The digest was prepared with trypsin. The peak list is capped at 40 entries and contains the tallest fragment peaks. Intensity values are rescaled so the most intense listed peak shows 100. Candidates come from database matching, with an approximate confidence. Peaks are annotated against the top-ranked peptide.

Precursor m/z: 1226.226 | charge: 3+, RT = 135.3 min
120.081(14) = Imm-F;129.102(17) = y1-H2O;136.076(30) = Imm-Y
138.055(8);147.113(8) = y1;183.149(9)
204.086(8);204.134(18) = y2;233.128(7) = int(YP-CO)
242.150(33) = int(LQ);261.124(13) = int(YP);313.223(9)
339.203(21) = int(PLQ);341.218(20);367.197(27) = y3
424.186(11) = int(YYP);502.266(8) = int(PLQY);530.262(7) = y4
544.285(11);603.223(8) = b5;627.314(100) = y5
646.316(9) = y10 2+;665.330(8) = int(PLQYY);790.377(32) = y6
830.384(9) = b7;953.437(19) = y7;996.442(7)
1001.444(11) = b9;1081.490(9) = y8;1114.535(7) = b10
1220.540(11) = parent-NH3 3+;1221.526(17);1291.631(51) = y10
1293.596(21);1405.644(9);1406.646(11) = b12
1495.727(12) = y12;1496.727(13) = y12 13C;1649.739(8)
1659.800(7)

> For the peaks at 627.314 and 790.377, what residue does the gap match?
A gap of 163.063 fits tyrosine (Y), residue mass 163.063.

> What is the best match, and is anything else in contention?
DEDKDKVGNIEYFGMGGYYGFPLQYYPYYGK
Confidence: secure, 99%

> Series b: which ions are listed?
b5, b7, b9, b10 and b12.

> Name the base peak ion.
At m/z 627.314 the ion is y5, which denotes the last 5 residues (PYYGK), charge 1+.

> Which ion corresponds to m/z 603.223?
The ion observed at m/z 603.223 is b5. It represents the first 5 residues (DEDKD), charge 1+.